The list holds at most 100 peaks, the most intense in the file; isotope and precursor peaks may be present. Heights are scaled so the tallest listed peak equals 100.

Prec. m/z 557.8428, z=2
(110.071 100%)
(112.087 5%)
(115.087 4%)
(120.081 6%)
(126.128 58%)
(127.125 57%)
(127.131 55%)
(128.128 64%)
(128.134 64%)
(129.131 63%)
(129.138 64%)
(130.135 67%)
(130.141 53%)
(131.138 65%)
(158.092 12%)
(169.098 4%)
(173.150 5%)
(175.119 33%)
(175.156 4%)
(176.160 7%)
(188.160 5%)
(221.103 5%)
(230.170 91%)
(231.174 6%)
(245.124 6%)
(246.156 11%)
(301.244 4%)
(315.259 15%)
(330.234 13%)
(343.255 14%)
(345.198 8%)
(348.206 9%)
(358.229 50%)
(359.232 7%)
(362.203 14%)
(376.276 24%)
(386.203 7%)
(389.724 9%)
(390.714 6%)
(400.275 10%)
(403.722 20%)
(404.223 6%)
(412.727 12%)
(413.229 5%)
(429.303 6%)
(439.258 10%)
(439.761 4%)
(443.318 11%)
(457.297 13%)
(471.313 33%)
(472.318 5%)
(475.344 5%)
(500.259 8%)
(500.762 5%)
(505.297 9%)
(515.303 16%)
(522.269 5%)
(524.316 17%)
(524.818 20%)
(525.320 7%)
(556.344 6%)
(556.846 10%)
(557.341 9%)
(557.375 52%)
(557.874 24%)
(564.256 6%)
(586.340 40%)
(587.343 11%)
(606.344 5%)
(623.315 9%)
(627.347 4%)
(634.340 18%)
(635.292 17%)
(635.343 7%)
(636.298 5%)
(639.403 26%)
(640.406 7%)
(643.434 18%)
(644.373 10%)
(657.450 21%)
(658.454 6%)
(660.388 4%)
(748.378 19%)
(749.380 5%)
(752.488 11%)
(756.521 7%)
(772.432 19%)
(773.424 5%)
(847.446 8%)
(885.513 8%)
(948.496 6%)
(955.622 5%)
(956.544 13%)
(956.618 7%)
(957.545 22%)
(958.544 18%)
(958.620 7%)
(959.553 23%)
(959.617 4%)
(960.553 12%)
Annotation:
- 112.087: Imm-R-NH3
- 126.128: reporter
- 127.125: reporter
- 127.131: reporter
- 128.128: reporter
- 128.134: reporter
- 129.131: reporter
- 129.138: reporter
- 130.135: reporter
- 130.141: reporter
- 131.138: reporter
- 158.092: y1-NH3
- 175.119: y1
- 230.170: tag ion
- 231.174: tag ion M+1
- 245.124: y2-NH3
- 315.259: a1
- 343.255: b1
- 400.275: b2
- 443.318: a3
- 471.313: b3
- 472.318: b3 M+1
- 627.347: y6-NH3
- 639.403: b5
- 640.406: b5 M+1
- 644.373: y6
- 752.488: b6
- 772.432: y8
Ranking: {"[+229.1629]-LGAPALTSR": "99%"}
Monoisotopic mass: 1113.6709 Da | Precursor error: +0.1 ppm | Backbone bonds with an ion: 6 of 8 | Protein: Serine hydroxymethyltransferase (Shmt2, A6HQW0) | Taxon: Rattus norvegicus

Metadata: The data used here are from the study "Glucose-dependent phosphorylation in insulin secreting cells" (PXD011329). Biological source: Rattus norvegicus. Recorded for this sample: strain: INS-1E; material: cell lysate; medium: Krebs-Ringer bicarbonate HEPES buffer; multiplexed conditions: high glucose 16.7 mM and low glucose 2.5 mM at 5, 30 and 60 min. Proteolysis: trypsin. For these measurements the instrument was LTQ Orbitrap Elite.